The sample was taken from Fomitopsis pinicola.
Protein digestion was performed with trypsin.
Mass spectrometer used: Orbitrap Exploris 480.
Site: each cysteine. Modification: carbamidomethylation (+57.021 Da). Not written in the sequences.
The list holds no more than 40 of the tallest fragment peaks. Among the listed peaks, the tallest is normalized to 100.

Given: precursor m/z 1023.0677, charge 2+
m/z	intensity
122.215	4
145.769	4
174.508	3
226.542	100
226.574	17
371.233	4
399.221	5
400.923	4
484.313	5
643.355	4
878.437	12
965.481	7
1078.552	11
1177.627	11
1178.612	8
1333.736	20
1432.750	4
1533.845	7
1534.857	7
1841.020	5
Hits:
* LIGDITVGVVLSPAATYEAR (prob. 0.90)
Modified residues: none; Elemental formula: C92H153N23O29; Calculated mass: 2044.1205 Da; Bonds covered: 7 of 19; Protein match: 3-ketoacyl-CoA thiolase (FOMPIDRAFT_1059682, S8FTH8); Residues: 75-94; Measured neutral mass: 2044.121 Da; Order not fixed by the main ion series: L1-D4, T6-V7, G8-V9, P13-R20
Interpreted peaks: a4 371.233, b4 399.221, y8 878.437, y9 965.481, y10 1078.552, y11 1177.627, y13 1333.736, y15 1533.845, y15+i 1534.857